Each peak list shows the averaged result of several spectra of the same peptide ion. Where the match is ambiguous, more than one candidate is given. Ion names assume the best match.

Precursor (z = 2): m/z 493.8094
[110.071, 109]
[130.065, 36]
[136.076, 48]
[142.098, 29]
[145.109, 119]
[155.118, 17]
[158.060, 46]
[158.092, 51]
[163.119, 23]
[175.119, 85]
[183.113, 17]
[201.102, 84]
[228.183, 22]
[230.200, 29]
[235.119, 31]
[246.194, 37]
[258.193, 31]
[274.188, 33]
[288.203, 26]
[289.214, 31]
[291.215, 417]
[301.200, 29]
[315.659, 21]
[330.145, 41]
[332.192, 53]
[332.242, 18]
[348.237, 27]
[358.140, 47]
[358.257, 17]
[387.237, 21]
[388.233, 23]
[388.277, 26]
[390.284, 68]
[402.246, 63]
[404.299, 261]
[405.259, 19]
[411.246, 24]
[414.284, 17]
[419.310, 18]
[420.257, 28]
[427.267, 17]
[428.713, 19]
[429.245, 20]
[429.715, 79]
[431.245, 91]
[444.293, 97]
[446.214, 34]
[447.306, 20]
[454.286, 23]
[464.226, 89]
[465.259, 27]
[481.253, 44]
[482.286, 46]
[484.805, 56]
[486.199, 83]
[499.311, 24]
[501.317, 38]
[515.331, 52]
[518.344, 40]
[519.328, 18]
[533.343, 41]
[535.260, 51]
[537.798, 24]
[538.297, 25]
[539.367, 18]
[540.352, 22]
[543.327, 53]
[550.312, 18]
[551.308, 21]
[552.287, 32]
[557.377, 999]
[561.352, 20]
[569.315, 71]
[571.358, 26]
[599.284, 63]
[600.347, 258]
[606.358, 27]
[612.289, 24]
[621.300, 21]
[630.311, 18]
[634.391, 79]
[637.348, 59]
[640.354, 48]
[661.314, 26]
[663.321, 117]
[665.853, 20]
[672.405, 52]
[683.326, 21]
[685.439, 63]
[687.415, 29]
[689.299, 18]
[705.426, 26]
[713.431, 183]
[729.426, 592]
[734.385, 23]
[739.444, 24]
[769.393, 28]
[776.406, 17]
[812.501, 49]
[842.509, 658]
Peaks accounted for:
y(1): 175.119
y(2): 274.188
y(4): 444.293
y(5): 557.377
y(6): 672.405
y(7): 729.426
b(1): 258.193
b(4): 543.327
b(5): 600.347
b(6): 713.431
b(7): 812.501
y(1)-NH3: 158.092
y(4)-NH3: 427.267
y(5)-NH3: 540.352
a(1): 230.200
a(3): 402.246
a(4): 515.331
a(6): 685.439
parent-H2O 2+: 484.805
tag ion: 145.109
Peptide call: [iTRAQ4plex]-IGDLGLVR (confidence 0.99)
Mods: an iTRAQ 4-plex tag on the N-terminus
Calculated mass: 985.6042 Da
Intensity explained: 41%
Organism: Plasmodium falciparum

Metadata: The analysed material came from Plasmodium falciparum. Spectra were acquired by HCD fragmentation.